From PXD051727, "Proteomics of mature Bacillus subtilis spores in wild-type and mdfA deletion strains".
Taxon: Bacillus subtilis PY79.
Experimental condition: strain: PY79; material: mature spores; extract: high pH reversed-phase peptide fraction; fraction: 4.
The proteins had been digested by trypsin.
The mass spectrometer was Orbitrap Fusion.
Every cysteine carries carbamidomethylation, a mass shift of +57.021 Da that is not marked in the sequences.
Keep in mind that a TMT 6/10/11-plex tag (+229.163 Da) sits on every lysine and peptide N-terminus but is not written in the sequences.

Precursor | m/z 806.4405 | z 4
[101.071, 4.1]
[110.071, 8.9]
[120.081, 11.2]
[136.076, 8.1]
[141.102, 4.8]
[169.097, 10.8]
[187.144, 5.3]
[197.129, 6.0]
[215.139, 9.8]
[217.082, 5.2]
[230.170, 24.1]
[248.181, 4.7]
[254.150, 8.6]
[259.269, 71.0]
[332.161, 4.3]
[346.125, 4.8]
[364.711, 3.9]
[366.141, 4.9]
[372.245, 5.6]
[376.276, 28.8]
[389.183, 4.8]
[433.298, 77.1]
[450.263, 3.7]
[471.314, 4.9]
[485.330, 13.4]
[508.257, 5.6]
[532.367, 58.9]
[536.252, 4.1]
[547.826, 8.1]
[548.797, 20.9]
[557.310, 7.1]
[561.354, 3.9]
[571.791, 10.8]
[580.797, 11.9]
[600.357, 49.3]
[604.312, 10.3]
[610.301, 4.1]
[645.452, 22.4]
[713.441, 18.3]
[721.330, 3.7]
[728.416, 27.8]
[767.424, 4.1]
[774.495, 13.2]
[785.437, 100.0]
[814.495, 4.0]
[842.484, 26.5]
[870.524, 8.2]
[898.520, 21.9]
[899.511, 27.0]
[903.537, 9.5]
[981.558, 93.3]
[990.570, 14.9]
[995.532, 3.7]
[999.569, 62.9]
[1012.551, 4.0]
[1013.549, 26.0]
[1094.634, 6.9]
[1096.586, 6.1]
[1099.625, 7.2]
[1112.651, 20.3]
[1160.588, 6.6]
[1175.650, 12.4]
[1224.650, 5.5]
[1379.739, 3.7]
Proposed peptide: AALDQGITLIDTAPAYGFGQSEEIVGK
P(correct): 99%
Elemental formula: C139[13C]8H234N32[15N]2O46
Calculated monoisotopic mass: 3221.7226 Da
Intensity explained: 70%
Bond coverage: 17 of 26
Order taken from the database: A1-A2, I10-Y16, G17-F18, G19-Q20
What each peak is:
[101.071, 4.1] [imm(Q)]
[110.071, 8.9] [n/a]
[120.081, 11.2] [imm(F)]
[136.076, 8.1] [imm(Y)]
[141.102, 4.8] [int AP-CO]
[169.097, 10.8] [int AP]
[187.144, 5.3] [int IT-CO]
[197.129, 6.0] [int IT-H2O]
[215.139, 9.8] [int IT]
[217.082, 5.2] [int DT]
[230.170, 24.1] [whole tag]
[248.181, 4.7] [n/a]
[254.150, 8.6] [n/a]
[259.269, 71.0] [n/a]
[332.161, 4.3] [int PAY]
[346.125, 4.8] [int SEE]
[364.711, 3.9] [n/a]
[366.141, 4.9] [n/a]
[372.245, 5.6] [b2]
[376.276, 28.8] [y1]
[389.183, 4.8] [int PAYG]
[433.298, 77.1] [y2]
[450.263, 3.7] [n/a]
[471.314, 4.9] [n/a]
[485.330, 13.4] [b3]
[508.257, 5.6] [n/a]
[532.367, 58.9] [y3]
[536.252, 4.1] [int PAYGF]
[547.826, 8.1] [n/a]
[548.797, 20.9] [n/a]
[557.310, 7.1] [n/a]
[561.354, 3.9] [n/a]
[571.791, 10.8] [n/a]
[580.797, 11.9] [n/a]
[600.357, 49.3] [b4]
[604.312, 10.3] [n/a]
[610.301, 4.1] [n/a]
[645.452, 22.4] [y4]
[713.441, 18.3] [n/a]
[721.330, 3.7] [n/a]
[728.416, 27.8] [b5]
[767.424, 4.1] [b6-H2O]
[774.495, 13.2] [y5]
[785.437, 100.0] [b6]
[814.495, 4.0] [n/a]
[842.484, 26.5] [n/a]
[870.524, 8.2] [a7]
[898.520, 21.9] [b7]
[899.511, 27.0] [n/a]
[903.537, 9.5] [y6]
[981.558, 93.3] [b8-H2O]
[990.570, 14.9] [y7]
[995.532, 3.7] [n/a]
[999.569, 62.9] [b8]
[1012.551, 4.0] [n/a]
[1013.549, 26.0] [n/a]
[1094.634, 6.9] [b9-H2O]
[1096.586, 6.1] [n/a]
[1099.625, 7.2] [n/a]
[1112.651, 20.3] [b9]
[1160.588, 6.6] [n/a]
[1175.650, 12.4] [y9]
[1224.650, 5.5] [n/a]
[1379.739, 3.7] [y11]